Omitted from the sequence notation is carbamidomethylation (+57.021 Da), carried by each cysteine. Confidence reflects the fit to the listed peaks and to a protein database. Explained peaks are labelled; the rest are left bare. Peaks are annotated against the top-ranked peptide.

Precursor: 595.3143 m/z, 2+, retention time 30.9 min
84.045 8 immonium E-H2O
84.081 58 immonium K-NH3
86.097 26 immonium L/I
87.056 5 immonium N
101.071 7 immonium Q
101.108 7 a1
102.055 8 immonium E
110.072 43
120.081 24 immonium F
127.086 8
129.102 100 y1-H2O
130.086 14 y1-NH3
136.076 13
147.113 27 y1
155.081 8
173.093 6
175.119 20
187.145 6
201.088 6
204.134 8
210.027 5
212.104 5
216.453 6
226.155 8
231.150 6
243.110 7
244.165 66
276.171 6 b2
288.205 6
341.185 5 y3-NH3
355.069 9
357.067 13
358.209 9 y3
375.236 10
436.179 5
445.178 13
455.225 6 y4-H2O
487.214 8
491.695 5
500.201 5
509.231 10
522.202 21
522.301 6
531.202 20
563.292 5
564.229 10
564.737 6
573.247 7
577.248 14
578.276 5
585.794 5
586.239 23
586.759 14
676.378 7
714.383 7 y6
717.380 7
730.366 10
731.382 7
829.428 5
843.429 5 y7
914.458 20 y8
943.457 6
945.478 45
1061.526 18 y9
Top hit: KFAELQS(fo)PNK (85%)
Mods: formylation on S7
Chemical formula: C53H84N14O17
Calculated mass: 1188.6139 Da
Error: +0.1 ppm
Backbone bonds with an ion: 6 of 9
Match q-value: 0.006
Stretches of unproven order: L5-S7, P8-N9

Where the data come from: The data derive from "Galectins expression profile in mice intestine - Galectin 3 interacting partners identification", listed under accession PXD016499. Species of origin: Mus musculus. The sample: strain: C57BL/6; material: jejunum enterocytes. Protein digestion was performed with trypsin. The technique used to fragment the peptides was HCD.